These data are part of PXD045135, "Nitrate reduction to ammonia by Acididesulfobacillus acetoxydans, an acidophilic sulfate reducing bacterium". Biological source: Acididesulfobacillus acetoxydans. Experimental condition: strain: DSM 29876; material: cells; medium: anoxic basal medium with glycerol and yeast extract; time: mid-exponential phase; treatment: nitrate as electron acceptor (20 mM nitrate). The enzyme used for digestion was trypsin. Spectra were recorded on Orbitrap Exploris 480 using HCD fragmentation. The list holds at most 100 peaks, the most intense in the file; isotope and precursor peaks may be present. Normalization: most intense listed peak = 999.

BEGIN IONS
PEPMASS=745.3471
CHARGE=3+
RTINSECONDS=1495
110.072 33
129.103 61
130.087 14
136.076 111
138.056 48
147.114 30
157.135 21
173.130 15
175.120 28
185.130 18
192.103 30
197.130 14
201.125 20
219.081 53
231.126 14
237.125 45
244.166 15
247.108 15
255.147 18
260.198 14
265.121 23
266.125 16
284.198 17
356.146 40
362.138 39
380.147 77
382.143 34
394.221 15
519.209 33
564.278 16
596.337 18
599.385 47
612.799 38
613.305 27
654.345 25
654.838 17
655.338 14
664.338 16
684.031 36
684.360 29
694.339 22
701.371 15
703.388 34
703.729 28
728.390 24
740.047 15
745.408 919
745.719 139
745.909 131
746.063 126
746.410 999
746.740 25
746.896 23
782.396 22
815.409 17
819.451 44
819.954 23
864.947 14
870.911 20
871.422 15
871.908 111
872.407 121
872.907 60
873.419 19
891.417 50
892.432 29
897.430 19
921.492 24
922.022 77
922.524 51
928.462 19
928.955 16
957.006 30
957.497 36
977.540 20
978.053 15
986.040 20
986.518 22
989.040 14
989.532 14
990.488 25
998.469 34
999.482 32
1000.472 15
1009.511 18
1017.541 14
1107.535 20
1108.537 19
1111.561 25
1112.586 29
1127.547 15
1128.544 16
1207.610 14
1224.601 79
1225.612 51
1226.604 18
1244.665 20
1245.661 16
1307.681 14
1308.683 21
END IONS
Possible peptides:
1. AM[Oxidation]YIMGEDPVLTDADANHVR - 99%
Modifications: oxidation on M2 | Calculated mass: 2233.0144 Da | Mass error: +2.3 ppm | Intensity explained: 9% | Bond coverage: 9 of 19 | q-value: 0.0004 | From protein: Formate dehydrogenase (DEACI_0613, A0A8S0WMR2) | Residues: 252-271 | Neutral mass: 2233.019 Da | Residues whose order the peaks leave open: A1-M2, I4-D8, P9-V10, A14-D15, A16-V19
Assigned peaks: 175.120: y1, 596.337: y5, 782.396: y7, 897.430: y8, 998.469: y9, 1111.561: y10, 1307.681: y12, 654.345: y12++, 219.081: b2, 382.143: b3, 394.221: y3-NH3, 694.339: y6-NH3, 110.072: immonium H, 136.076: immonium Y, 1308.683: y12 iso1
Looks chimeric with: YTDLPEEYPHVAEFHTMR (3+, m/z 745.68): 265.121: b2, 380.147: b3, 891.417: y7, 990.488: y8, 1127.547: y9, 1224.601: y10